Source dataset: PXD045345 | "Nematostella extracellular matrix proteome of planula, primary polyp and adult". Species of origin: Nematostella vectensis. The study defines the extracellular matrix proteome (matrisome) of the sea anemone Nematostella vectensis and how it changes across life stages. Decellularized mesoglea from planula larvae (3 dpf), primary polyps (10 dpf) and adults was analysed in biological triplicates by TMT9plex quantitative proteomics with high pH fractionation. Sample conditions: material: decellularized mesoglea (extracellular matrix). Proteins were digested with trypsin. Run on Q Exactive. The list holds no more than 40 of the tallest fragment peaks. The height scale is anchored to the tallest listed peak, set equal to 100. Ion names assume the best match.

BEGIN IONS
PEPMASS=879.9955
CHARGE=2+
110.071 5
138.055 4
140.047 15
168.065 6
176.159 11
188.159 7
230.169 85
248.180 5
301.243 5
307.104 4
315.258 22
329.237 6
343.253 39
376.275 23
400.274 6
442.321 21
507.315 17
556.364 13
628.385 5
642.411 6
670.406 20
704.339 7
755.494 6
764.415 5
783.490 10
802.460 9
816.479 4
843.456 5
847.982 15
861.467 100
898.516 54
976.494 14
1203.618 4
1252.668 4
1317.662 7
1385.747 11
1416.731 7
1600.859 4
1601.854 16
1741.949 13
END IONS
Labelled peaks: 376.275 y1; 507.315 y2; 764.415 y5; 861.467 y6; 976.494 y7; 1203.618 y9; 1317.662 y10; 1416.731 y11; 343.253 b1; 442.321 b2; 556.364 b3; 670.406 b4; 783.490 b5; 898.516 b6; 1252.668 b10; 843.456 y6-H2O; 315.258 a1; 642.411 a4; 755.494 a5; 230.169 intact tag
Best match: [TMT6plex]-IVNNIDPAGEMK[TMT6plex]
Match confidence: confident
Competing matches: none close
Error: +0.7 ppm | Bond coverage: 9 of 11